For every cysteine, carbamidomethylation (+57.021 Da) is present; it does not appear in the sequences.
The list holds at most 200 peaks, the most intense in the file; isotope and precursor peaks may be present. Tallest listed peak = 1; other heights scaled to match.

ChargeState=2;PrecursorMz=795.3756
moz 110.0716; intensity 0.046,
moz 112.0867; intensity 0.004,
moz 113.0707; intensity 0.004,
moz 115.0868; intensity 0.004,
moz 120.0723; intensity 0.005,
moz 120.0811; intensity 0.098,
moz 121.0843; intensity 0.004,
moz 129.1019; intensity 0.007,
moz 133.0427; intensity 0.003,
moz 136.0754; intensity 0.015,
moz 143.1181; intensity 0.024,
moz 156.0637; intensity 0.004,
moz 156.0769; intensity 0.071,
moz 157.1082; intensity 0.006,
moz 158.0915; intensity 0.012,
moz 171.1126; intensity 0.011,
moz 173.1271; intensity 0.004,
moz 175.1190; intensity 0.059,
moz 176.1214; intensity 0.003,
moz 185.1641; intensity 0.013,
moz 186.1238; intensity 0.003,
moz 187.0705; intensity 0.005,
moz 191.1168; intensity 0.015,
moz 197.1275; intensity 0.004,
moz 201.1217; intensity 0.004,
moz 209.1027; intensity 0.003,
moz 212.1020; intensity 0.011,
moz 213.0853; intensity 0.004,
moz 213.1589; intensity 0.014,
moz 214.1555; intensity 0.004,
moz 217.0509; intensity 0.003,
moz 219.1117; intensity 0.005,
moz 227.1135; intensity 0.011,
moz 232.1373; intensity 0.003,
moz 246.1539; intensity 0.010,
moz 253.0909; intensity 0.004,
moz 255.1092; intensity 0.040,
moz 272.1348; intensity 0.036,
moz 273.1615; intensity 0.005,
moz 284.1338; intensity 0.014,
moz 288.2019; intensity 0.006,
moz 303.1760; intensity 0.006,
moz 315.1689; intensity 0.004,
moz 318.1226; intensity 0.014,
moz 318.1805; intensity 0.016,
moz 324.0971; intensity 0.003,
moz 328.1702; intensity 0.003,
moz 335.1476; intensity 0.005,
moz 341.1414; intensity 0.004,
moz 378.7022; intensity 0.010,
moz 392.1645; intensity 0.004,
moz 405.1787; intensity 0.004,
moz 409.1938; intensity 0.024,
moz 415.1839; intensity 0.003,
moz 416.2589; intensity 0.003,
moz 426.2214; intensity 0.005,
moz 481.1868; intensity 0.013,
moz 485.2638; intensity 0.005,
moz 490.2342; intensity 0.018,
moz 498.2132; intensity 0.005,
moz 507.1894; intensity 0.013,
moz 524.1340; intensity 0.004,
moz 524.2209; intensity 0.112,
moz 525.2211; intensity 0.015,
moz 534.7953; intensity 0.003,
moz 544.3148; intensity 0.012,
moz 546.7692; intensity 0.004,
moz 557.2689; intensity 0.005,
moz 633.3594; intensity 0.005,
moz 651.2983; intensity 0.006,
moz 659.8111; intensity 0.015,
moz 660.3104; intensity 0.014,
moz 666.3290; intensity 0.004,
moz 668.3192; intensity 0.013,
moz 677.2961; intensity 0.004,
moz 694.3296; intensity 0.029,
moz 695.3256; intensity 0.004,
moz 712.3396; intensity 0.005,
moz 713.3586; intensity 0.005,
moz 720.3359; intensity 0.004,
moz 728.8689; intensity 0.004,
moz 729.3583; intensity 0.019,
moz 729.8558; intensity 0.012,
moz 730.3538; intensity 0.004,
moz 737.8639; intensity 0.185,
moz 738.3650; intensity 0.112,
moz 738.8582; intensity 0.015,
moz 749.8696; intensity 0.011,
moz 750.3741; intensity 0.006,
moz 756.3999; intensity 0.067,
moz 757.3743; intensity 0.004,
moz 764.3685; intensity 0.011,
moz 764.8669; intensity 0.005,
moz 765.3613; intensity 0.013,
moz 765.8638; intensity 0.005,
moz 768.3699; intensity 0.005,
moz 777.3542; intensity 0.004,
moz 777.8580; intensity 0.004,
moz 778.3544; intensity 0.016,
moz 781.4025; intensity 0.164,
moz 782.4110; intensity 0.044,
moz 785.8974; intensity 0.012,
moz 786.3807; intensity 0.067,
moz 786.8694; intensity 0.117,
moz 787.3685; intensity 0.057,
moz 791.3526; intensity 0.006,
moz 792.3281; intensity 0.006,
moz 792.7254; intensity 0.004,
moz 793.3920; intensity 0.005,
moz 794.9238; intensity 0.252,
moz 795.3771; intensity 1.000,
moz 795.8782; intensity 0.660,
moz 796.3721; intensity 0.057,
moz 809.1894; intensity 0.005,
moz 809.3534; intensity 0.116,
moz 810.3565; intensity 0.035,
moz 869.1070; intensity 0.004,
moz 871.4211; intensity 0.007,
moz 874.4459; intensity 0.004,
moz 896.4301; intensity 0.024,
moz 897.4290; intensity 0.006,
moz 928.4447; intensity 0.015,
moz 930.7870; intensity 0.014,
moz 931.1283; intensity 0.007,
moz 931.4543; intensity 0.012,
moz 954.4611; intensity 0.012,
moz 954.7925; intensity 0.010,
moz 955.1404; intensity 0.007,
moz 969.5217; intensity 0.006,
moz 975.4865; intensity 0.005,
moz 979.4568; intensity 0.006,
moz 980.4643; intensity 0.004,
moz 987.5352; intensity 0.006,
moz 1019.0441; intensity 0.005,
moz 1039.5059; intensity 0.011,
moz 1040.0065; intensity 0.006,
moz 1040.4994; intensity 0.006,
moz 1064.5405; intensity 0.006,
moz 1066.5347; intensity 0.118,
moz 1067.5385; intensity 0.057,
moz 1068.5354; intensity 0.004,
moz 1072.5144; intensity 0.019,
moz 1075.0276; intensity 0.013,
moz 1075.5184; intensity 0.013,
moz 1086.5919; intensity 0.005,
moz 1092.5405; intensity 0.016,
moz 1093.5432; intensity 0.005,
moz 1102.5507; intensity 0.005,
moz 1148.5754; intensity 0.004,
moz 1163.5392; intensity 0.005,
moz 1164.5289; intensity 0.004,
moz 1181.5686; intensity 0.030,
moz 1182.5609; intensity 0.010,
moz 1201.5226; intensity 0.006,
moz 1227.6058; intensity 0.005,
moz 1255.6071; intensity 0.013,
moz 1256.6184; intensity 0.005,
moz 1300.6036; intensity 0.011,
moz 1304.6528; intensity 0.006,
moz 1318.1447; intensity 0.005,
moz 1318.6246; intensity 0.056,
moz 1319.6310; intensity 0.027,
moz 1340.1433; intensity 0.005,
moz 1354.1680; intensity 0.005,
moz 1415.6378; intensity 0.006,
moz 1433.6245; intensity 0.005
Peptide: DRHDGIDLGLYCR
ID confidence: 0.99
Could also be: nothing close
PTMs: only the fixed ones | Calculated monoisotopic mass: 1588.7416 Da | Explained intensity: 73% | Bonds covered: 11 of 12 | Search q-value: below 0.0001 | Species: Frankia alni
Ions assigned:
m/z 175.1190: y1+
m/z 335.1476: y2+
m/z 498.2132: y3+
m/z 668.3192: y5+
m/z 781.4025: y6+
m/z 896.4301: y7+
m/z 1066.5347: y9+
m/z 1181.5686: y10+
m/z 1318.6246: y11+
m/z 659.8111: y11++
m/z 737.8639: y12++
m/z 272.1348: b2+
m/z 409.1938: b3+
m/z 524.2209: b4+
m/z 694.3296: b6+
m/z 809.3534: b7+
m/z 405.1787: b7++
m/z 979.4568: b9+
m/z 490.2342: b9++
m/z 1092.5405: b10+
m/z 1255.6071: b11+
m/z 1415.6378: b12+
m/z 157.1082: y1-H2O+
m/z 158.0915: y1-NH3+
m/z 318.1226: y2-NH3+
m/z 481.1868: y3-NH3+
m/z 651.2983: y5-NH3+
m/z 764.3685: y6-NH3+
m/z 1300.6036: y11-H2O+
m/z 729.3583: y12-NH3++
m/z 255.1092: b2-NH3+
m/z 392.1645: b3-NH3+
m/z 507.1894: b4-NH3+
m/z 677.2961: b6-NH3+
m/z 792.3281: b7-NH3+
m/z 666.3290: a6+
m/z 1227.6058: a11+
m/z 786.8694: p-NH3++
m/z 795.3771: p++
m/z 143.1181: int(GI-CO)
m/z 171.1126: int(GI)
m/z 253.0909: int(HD)
m/z 110.0716: immonium H
m/z 112.0867: immonium R-NH3
m/z 133.0427: immonium C(cam)
m/z 136.0754: immonium Y
m/z 176.1214: y1+ M+1
m/z 525.2211: b4+ M+1
m/z 660.3104: y11++ M+1
m/z 729.8558: y12-NH3++ M+1
m/z 730.3538: y12-NH3++ M+2
m/z 738.3650: y12++ M+1
m/z 782.4110: y6+ M+1
m/z 787.3685: p-NH3++ M+1
m/z 795.8782: p++ M+1
m/z 810.3565: b7+ M+1
m/z 897.4290: y7+ M+1
m/z 980.4643: b9+ M+1
m/z 1067.5385: y9+ M+1
m/z 1068.5354: y9+ M+2
m/z 1093.5432: b10+ M+1
m/z 1256.6184: b11+ M+1
m/z 1319.6310: y11+ M+1
Further peaks fit a co-eluting peptide: IVVTKDETTVVEGSGDPDQIAGR (3+, m/z 796.07): b2+ 213.1589, y3+ 303.1760, y4+ 416.2589, y7+ 756.3999, y8+ 871.4211, y9+ 928.4447, b9+ 987.5352

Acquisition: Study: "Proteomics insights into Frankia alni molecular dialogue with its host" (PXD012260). organism=Frankia alni ACN14a. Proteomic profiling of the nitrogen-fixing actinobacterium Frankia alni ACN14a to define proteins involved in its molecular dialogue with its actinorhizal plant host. Sample conditions: strain: ACN14a. Digestion enzyme: trypsin. Instrument of acquisition: Q Exactive.